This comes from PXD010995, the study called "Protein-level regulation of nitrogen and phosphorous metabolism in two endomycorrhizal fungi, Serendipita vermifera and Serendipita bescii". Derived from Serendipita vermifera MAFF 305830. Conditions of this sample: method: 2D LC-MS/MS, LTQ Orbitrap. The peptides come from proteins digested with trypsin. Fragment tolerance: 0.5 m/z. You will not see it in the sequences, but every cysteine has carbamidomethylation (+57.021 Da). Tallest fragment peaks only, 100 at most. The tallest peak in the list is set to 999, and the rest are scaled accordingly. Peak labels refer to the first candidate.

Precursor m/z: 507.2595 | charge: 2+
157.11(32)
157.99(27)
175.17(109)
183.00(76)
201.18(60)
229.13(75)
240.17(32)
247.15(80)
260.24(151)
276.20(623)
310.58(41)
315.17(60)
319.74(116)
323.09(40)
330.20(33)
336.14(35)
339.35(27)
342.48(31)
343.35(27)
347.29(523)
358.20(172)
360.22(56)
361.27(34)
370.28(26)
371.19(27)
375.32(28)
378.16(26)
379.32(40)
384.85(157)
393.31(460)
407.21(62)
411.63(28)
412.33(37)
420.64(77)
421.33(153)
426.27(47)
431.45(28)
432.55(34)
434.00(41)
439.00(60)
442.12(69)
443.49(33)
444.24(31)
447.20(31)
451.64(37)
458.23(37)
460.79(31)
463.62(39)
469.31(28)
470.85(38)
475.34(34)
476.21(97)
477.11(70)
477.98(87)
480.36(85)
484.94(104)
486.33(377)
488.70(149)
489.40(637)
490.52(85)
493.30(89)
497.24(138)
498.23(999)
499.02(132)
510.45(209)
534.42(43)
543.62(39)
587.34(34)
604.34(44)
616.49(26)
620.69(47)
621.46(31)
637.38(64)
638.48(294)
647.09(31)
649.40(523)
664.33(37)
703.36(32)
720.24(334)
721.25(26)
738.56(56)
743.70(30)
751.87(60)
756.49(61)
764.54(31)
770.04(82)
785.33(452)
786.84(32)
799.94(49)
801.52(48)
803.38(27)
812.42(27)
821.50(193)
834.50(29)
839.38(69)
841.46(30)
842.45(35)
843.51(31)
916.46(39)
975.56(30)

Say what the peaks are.
y1	175.17
y2	276.20
y3	347.29
y4	510.45
y5	638.48
y5^2+	319.74
y6	785.33
y6^2+	393.31
b2	229.13
b7	839.38
y4-NH3	493.30
b3-H2O	358.20
b4-H2O	486.33
b5-H2O	649.40
b7-H2O	821.50
a2	201.18
a4	476.21
p-H2O^2+	498.23

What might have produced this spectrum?
EVFQYATR
Match confidence: firm, 99%
Close rivals: none found

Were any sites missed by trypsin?
The peptide contains none.

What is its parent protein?
Uncharacterized protein (M408DRAFT_52449, A0A0C2X8N7), residues 169 to 176.

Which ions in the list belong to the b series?
b2 and b7.